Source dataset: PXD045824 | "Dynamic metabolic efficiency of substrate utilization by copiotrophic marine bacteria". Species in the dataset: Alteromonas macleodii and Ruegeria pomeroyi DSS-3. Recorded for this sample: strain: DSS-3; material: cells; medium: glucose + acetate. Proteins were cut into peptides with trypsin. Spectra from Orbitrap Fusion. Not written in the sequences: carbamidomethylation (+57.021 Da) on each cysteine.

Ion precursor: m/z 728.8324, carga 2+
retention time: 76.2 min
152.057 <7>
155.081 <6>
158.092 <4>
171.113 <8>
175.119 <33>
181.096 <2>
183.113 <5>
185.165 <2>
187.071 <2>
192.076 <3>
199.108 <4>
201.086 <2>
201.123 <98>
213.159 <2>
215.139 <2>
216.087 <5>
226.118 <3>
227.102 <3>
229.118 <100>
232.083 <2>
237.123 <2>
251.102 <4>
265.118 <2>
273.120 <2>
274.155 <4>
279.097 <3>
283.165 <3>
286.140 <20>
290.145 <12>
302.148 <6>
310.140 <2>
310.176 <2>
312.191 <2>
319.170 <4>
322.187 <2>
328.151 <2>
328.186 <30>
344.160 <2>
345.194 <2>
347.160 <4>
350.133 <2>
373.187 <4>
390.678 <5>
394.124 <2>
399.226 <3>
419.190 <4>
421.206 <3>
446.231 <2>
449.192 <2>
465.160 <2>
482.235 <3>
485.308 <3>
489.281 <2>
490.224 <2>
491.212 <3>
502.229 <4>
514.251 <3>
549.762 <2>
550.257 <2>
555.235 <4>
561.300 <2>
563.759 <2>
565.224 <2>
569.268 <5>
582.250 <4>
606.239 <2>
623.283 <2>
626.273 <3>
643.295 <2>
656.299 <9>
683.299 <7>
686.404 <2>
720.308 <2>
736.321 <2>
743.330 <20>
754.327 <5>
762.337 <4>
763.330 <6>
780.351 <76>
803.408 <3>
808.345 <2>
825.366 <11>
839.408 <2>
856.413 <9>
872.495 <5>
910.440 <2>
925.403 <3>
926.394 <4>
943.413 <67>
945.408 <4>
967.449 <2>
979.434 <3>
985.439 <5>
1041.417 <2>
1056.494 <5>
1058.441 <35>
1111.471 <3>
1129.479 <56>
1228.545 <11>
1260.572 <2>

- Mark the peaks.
  175.119 (y1 +R), 290.145 (y2 +D), 419.190 (y3 +E), 582.250 (y4 +Y), 683.299 (y5 +T), 780.351 (y6 +P), 390.678 (y6(2+)), 943.413 (y7 +Y), 1058.441 (y8 +D), 1129.479 (y9 +A), 1228.545 (y10 +V), 229.118 (b2 +DL), 328.186 (b3 +V), 399.226 (b4 +A), 514.251 (b5 +D), 158.092 (y1-NH3), 273.120 (y2-NH3), 565.224 (y4-NH3), 762.337 (y6-H2O), 763.330 (y6-NH3), 925.403 (y7-H2O), 926.394 (y7-NH3), 1041.417 (y8-NH3), 1111.471 (y9-H2O), 310.176 (b3-H2O), 201.123 (a2), 171.113 (int VA), 181.096 (int PT-H2O), 185.165 (int LV-CO), 187.071 (int AD), 199.108 (int PT), 213.159 (int LV), 237.123 (int TY-CO), 251.102 (int DY-CO), 265.118 (int TY), 279.097 (int DY), 286.140 (int VAD), 350.133 (int ADY), 491.212 (int PTYE), 606.239 (int PTYED)

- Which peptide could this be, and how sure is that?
  DLVADYPTYEDR, confident
Probable second peptide in the scan: MASHQAQAPGFAELSSSYSGR, charge 3, m/z 728.00; its peaks: 319.170 (y3), 482.235 (y4), 555.235 (b5), 569.268 (y5), 626.273 (b6), 656.299 (y6), 743.330 (y7), 754.327 (b7), 825.366 (b8), 856.413 (y8), 979.434 (b10), 1056.494 (y10)